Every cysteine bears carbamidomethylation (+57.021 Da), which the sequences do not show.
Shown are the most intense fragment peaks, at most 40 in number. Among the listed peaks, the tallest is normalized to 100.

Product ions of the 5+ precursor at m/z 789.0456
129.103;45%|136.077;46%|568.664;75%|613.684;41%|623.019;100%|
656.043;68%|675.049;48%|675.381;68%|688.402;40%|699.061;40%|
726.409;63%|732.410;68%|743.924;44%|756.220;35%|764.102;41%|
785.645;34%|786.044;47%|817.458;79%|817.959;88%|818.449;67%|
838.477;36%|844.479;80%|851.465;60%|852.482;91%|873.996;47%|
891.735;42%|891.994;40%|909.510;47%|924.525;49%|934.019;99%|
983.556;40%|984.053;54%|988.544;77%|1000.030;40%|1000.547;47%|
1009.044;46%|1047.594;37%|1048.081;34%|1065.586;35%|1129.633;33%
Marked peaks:
844.479: y8
1129.633: y10
743.924: y14(2+)
817.458: y15(2+)
873.996: y16(2+)
924.525: y17(2+)
988.544: y19(2+)
688.402: b13(2+)
852.482: b17(2+)
568.664: b17(3+)
934.019: b18(2+)
623.019: b18(3+)
983.556: b19(2+)
656.043: b19(3+)
675.049: b20(3+)
1047.594: b21(2+)
732.410: b22(3+)
129.103: a2
785.645: prec-NH3(5+)
136.077: immonium Y
675.381: b20(3+)+i
817.959: y15(2+)+i
984.053: b19(2+)+i
Likeliest peptide: VGSRVEVIGKGHRGTVAYVGATLFATGKWVGVILDEAK
Probability: 0.90
Theoretical neutral mass: 3940.1687 Da
Precursor error: +5.8 ppm
Explained intensity: 65%
Bonds covered: 11 of 37
From protein: Dynactin subunit 1 (DCTN1, Q14203)
Position in protein: 29-66
Protein's organism: Homo sapiens
Observed mass: 3940.192 Da
Residues the ladder does not order: V1-R13, G14-A17, A25-K28, W29-V30, G31-K38

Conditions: Sample source (organism): Homo sapiens. Enzyme: trypsin. Ions fragmented via HCD.